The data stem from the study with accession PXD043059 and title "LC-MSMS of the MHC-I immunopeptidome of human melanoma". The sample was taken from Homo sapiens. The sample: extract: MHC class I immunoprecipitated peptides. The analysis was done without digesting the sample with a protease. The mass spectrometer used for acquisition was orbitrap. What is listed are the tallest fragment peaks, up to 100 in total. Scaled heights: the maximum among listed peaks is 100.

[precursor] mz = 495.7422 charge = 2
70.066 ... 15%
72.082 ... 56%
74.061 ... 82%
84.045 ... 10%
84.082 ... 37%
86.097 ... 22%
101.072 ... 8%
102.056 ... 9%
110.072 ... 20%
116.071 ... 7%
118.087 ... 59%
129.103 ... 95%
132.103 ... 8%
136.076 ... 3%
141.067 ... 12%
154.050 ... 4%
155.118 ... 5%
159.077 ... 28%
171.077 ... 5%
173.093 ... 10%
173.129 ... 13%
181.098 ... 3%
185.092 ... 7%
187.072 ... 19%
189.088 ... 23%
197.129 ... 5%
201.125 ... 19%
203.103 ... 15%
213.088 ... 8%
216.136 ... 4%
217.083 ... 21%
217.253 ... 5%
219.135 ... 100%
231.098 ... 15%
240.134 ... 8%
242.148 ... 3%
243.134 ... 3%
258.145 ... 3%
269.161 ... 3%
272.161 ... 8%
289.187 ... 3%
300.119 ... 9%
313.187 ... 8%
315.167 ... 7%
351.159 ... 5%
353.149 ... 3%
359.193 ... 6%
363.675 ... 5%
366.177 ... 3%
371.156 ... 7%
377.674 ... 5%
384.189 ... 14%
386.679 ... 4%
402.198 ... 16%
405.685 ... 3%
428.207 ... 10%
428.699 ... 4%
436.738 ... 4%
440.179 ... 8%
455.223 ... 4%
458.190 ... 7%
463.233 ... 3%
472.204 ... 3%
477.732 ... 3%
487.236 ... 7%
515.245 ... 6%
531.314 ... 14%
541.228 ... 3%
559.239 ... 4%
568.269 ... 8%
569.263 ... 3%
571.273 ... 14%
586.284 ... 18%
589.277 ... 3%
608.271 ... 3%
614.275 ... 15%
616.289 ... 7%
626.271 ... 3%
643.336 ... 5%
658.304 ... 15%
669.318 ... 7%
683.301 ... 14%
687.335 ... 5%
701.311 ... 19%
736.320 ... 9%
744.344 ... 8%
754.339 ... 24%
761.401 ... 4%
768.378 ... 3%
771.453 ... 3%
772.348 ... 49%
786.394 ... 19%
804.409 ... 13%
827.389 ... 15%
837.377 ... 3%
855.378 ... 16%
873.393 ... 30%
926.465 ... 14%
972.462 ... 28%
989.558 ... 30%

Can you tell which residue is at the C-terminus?
Residue: valine (V).

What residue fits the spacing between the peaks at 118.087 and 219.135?
The peaks are 101.048 apart, matching threonine (T) with residue mass 101.048.

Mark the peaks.
118.087 y1 | 219.135 y2 | 589.277 y6 | 804.409 y8 | 187.072 b2 | 315.167 b3 | 402.198 b4 | 614.275 b6 | 701.311 b7 | 351.159 b7(2+) | 772.348 b8 | 386.679 b8(2+) | 873.393 b9 | 201.125 y2-H2O | 272.161 y3-H2O | 359.193 y4-H2O | 571.273 y6-H2O | 658.304 y7-H2O | 786.394 y8-H2O | 384.189 b4-H2O | 683.301 b7-H2O | 754.339 b8-H2O | 377.674 b8-H2O(2+) | 855.378 b9-H2O | 159.077 a2 | 586.284 a6 | 173.093 internal AT | 185.092 internal SP | 213.088 internal PD | 216.136 internal KS | 240.134 internal EK-H2O | 258.145 internal EK | 300.119 internal SPD | 313.187 internal KSP | 371.156 internal PDSA | 472.204 internal PDSAT | 70.066 P immonium | 72.082 V immonium | 74.061 T immonium | 84.045 E-H2O immonium | 84.082 K-NH3 immonium | 102.056 E immonium

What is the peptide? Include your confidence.
GEKSPDSATV
P(correct): 99%

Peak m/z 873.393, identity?
Peak m/z 873.393 -> b9: the first 9 residues (GEKSPDSAT), charge 1+.

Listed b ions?
b2, b3, b4, b6, b7, b8 and b9.

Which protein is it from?
Myosin phosphatase Rho-interacting protein (MPRIP, Q6WCQ1), residues 974 to 983.